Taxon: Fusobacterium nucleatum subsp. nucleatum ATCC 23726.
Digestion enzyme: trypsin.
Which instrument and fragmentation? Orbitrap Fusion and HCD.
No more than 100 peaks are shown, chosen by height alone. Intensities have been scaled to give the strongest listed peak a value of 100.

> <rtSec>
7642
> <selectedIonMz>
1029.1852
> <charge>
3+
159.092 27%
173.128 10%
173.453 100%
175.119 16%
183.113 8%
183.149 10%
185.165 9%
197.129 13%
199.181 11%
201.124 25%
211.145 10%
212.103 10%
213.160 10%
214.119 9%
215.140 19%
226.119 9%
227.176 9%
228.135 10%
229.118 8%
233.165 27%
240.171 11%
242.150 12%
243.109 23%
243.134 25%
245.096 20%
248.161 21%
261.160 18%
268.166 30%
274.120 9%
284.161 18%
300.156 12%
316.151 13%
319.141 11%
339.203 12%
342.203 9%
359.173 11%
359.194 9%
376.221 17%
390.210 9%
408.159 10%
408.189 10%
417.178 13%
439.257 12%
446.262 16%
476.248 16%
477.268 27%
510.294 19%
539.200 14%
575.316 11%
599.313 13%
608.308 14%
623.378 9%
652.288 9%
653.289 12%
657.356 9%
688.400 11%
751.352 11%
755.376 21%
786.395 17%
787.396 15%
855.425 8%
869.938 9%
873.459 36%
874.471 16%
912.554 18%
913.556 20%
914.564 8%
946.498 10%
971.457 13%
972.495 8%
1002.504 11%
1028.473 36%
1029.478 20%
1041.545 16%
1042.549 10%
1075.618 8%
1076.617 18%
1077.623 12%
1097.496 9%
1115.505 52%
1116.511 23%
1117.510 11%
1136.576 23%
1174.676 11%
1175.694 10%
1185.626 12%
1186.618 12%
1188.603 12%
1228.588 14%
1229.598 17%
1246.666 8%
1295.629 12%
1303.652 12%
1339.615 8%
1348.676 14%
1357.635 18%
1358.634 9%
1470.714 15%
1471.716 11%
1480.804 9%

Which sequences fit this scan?
- GGQISLTSEVVNYPGILEISGSEFMTQTK, probability 0.99

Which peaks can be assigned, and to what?
243.109 b3 | 248.161 y2 | 268.166 internal-PGI | 316.151 internal-SEV | 359.194 y3-NH3 | 376.221 y3 | 408.159 internal-EFM | 476.248 internal-VVNY | 477.268 y4 | 510.294 internal-PGILE | 608.308 y5 | 623.378 internal-PGILEI | 657.356 b7 | 755.376 y6 | 855.425 b9-H2O | 971.457 y8 | 972.495 b10 | 1097.496 y10-H2O | 1115.505 y10 | 1116.511 y10+i | 1117.510 y10+2i | 1228.588 y11 | 1229.598 y11+i | 1339.615 y12-H2O | 1348.676 b13 | 1357.635 y12 | 1358.634 y12+i | 1470.714 y13 | 1471.716 y13+i

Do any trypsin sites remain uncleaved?
None.

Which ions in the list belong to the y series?
y2, y3, y4, y5, y6, y8, y10, y11, y12 and y13.

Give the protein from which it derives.
Putative alkyl hydroperoxide reductase F subunit (trxB, D5RDF1), residues 39 to 67.

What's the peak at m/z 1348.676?
Identity of m/z 1348.676: b13 - the first 13 residues (GGQISLTSEVVNY), charge 1+.